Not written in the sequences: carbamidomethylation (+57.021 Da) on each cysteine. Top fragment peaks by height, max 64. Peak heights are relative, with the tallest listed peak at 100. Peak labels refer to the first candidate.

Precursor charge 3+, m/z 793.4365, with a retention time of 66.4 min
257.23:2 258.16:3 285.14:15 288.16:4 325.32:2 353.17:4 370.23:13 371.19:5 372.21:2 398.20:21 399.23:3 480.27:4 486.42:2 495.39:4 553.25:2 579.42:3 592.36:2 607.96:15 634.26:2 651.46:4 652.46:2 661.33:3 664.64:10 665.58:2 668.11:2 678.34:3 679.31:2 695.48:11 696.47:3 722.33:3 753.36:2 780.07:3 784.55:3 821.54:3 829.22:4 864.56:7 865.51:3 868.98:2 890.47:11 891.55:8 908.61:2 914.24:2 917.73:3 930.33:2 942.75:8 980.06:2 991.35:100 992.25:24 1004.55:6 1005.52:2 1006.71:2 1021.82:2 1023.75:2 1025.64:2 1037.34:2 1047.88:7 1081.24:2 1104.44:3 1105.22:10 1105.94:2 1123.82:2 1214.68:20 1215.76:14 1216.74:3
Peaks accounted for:
288.16: y2
864.56: y16^2+
991.35: y19^2+
285.14: b3
398.20: b4
495.39: b5
651.46: b7
722.33: b8
821.54: b9
634.26: b7-NH3
890.47: b10-H2O
1004.55: b11-NH3
370.23: a4
399.23: b4 isotope
652.46: b7 isotope
1005.52: b11-NH3 isotope
First choice: GINLPGVAVSIPALTEKDEADLR
Estimated confidence: 99%
Alternative assignments: none close
Modifications: none
Molecular formula: C104H176N28O35
Calculated monoisotopic mass: 2377.2853 Da
Error: +1.0 ppm
Intensity explained: 47%
Backbone bonds with an ion: 7 of 22
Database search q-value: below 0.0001
Neutral mass: 2377.288 Da
Order not fixed by the main ion series: G1-N3, G6-V7, S10-D21, L22-R23

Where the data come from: The analysed material came from Cutibacterium granulosum DSM 20700. The protease here was trypsin. Precursors were fragmented using CID; instrument: Orbitrap Fusion Lumos. The fragment scans are low resolution (about ±0.5 m/z).